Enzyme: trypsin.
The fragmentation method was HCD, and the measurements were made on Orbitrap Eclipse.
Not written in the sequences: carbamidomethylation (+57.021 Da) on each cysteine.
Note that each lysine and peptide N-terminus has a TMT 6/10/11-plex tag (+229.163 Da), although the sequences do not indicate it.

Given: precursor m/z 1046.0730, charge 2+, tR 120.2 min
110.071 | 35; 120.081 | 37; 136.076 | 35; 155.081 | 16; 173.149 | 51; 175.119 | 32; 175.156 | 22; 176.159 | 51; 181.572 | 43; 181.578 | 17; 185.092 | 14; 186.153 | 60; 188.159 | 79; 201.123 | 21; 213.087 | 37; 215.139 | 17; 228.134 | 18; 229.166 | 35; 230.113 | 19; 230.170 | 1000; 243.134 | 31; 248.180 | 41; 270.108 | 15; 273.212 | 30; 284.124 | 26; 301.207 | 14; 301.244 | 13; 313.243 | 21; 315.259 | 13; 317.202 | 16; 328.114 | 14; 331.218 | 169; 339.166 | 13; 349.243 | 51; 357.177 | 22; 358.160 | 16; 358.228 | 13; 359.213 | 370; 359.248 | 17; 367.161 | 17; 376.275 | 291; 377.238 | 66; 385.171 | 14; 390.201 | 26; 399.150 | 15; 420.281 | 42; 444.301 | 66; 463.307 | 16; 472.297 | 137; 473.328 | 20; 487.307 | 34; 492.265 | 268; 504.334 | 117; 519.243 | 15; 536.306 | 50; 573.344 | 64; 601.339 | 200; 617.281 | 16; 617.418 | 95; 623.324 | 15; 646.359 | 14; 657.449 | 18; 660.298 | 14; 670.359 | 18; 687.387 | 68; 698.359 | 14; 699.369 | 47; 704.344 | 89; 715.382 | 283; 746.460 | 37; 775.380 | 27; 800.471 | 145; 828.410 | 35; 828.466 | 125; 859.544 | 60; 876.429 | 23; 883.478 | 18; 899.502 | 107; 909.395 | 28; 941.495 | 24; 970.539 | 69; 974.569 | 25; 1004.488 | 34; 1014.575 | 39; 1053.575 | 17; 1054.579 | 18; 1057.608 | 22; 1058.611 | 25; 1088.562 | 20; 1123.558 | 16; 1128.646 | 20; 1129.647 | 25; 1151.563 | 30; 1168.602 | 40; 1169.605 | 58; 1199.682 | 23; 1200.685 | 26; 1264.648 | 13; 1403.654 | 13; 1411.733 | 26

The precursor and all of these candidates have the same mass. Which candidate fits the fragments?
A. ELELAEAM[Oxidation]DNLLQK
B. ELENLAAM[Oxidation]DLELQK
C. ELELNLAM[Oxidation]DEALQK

B
A count of matched b and y ions gives 6 for A, 13 for B and 7 for C.

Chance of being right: 0.99
Interpreted peaks: 230.170 is tag ion, 359.213 is b1, 376.275 is y1, 715.382 is b4, 601.339 is b3, 331.218 is a1, 800.471 is a5, 472.297 is b2, 828.466 is b5, 504.334 is y2, 899.502 is b6, 617.418 is y3, 970.539 is b7, 687.387 is a4, 444.301 is a2, 573.344 is a3, 859.544 is y5, 1168.602 is b9-CH4SO, 746.460 is y4, 487.307 is y2-NH3, 1200.685 is y9-CH4SO M+1, 1058.611 is y7-CH4SO M+1, 974.569 is y6, 1129.647 is y8-CH4SO M+1, 1199.682 is y9-CH4SO, 357.177 is internal LEN, 1057.608 is y7-CH4SO, 1128.646 is y8-CH4SO, 1054.579 is b8-CH4SO M+1, 359.248 is y1-NH3, 1053.575 is b8-CH4SO, 358.160 is internal DLE, 698.359 is b4-NH3, 339.166 is internal LEN-H2O
Looks chimeric with: FDPDATQFIEYCK, charge 2, m/z 1046.53; its peaks: 492.265 is b2, 536.306 is y2, 699.369 is y3, 704.344 is b4, 775.380 is b5, 828.410 is y4, 876.429 is b6, 941.495 is y5, 1004.488 is b7, 1088.562 is y6, 1151.563 is b8, 1264.648 is b9